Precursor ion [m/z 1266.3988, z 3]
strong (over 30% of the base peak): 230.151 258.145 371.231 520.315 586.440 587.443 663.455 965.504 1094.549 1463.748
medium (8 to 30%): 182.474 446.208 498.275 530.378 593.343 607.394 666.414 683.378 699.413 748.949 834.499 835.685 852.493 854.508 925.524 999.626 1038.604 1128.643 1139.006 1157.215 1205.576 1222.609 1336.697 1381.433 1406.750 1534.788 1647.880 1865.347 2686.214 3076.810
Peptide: [Carbamidomethyl]-SIIPVVMAGIIAIYGLVVAVLIAGALQEPANYPLYK
Match probability: 0.35
Other candidates: something unlisted [0.65]
Measured neutral mass: 3796.175 Da
Fragment ions:
- a_2, 230.151
- b_2, 258.145
- b_3, 371.231
- int PANY, 446.208
- int PVVMA, 498.275
- y_4, 520.315
- b_6, 666.414
- y_5, 683.378
- b_9, 925.524
- y_8, 965.504
- b_10, 1038.604
- y_9, 1094.549
- y_10-NH3, 1205.576
- y_10, 1222.609
- y_12, 1406.750
- y_13, 1463.748
- y_14, 1534.788
- y_15, 1647.880

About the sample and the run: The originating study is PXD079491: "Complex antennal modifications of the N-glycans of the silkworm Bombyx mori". The sample was obtained from Bombyx mori. The study characterises the N-glycome and N-glycoproteome of the silkworm Bombyx mori larvae and pupae, including virus-susceptible and virus-resistant strains, and finds glucuronylated and phosphorylcholine-modified glycans. The deposited run is a HILIC-enriched tryptic glycopeptide sample used to identify which proteins carry these glycans. The sample: extract: HILIC glycopeptide enrichment, trypsin in-solution digest. Proteolytic enzyme: trypsin. The spectra come from Q Exactive HF, and fragmentation was by HCD.